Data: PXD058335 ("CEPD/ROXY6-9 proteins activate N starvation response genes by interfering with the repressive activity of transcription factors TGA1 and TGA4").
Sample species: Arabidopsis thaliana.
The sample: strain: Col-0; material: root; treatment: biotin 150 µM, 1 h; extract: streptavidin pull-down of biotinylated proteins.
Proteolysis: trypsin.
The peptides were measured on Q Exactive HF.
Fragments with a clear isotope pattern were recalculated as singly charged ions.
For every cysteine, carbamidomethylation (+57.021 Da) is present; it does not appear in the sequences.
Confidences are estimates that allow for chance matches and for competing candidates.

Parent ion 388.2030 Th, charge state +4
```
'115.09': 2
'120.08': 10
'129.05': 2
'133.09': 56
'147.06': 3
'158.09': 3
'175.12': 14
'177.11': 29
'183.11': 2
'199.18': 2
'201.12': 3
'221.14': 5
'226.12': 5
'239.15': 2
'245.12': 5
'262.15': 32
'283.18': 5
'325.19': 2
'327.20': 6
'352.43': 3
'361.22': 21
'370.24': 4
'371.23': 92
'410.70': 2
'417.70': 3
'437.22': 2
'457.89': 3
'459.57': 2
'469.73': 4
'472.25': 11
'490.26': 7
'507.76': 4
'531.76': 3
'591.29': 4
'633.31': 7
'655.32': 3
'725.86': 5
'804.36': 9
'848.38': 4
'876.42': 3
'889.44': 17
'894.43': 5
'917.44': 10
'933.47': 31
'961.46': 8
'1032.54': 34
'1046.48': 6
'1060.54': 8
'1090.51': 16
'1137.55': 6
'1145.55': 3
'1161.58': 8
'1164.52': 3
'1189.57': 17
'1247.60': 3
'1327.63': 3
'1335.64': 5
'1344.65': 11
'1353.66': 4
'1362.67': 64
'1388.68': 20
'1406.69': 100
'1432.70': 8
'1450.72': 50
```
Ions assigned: nothing assigned
Peptide: unassigned
Precursor neutral mass: 1548.783 Da